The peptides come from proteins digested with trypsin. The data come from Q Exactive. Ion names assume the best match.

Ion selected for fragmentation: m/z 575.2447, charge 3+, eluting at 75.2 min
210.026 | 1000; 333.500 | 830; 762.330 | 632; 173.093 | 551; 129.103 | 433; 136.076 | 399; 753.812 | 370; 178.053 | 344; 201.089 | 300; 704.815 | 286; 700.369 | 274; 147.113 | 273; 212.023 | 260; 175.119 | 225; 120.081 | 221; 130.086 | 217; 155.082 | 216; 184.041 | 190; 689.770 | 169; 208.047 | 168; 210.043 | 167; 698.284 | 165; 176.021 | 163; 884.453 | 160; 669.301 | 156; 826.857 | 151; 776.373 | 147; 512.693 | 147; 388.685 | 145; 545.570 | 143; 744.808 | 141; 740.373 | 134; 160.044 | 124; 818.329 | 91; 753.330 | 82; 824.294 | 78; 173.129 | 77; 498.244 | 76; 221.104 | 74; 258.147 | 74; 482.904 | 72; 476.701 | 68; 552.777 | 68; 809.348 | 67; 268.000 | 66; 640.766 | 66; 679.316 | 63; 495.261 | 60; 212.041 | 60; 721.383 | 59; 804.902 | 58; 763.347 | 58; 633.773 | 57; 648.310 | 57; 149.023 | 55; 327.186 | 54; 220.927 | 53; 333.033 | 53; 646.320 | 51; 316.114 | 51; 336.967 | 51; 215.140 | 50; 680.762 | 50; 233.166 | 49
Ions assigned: y1-H2O 129.103 | y1-NH3 130.086 | y1 147.113 | a2 173.093 | b2 201.089 | y2-NH3 258.147 | b3 316.114 | y10²⁺ 633.773 | y11²⁺ 669.301 | y6 700.369 | y12²⁺ 704.815 | y13-H2O²⁺ 753.330 | y13-NH3²⁺ 753.812 | y13²⁺ 762.330 | y14-NH3²⁺ 818.329 | y14²⁺ 826.857
Assignment: AEDAALWNDPQEAQK with a calcium ion in place of two protons (+37.947 Da) (unlocalised)
Confidence in the match: 90%
Observed mass: 1722.712 Da